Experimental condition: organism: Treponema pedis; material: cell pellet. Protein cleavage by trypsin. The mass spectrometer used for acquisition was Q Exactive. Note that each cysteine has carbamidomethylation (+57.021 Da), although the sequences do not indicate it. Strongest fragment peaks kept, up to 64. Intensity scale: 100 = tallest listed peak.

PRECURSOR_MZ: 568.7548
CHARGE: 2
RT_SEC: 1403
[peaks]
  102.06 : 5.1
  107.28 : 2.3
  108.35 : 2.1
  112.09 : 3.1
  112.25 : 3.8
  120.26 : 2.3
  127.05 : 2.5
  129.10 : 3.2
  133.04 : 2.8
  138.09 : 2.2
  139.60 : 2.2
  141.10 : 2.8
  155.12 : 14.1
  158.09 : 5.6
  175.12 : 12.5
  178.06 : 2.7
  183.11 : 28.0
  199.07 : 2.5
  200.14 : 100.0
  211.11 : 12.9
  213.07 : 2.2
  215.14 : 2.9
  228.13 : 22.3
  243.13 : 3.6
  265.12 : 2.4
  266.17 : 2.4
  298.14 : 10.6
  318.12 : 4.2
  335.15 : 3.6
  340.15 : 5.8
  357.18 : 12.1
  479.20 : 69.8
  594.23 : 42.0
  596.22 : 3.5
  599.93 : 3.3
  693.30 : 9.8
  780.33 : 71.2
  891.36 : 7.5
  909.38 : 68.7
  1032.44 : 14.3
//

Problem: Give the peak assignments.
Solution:
mz,ion
102.06,immonium E
112.09,immonium R-NH3
133.04,immonium C(cam)
158.09,y1-NH3
175.12,y1
200.14,a2
211.11,b2-NH3
215.14,int LE-CO
228.13,b2
243.13,int LE
318.12,y2-NH3
335.15,y2
340.15,b3-NH3
357.18,b3
479.20,y4
594.23,y5
693.30,y6
780.33,y7
891.36,y8-H2O
909.38,y8

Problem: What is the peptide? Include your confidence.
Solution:
1. NLESVN(deam)GSCR [0.99]

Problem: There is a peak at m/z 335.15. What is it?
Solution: The identity of the m/z 335.15 peak is y2: the last 2 residues (CR), charge 1+.

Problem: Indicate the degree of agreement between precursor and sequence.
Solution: The error is +2.0 ppm, given a calculated m/z of 568.7537.

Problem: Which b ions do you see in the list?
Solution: b2 and b3.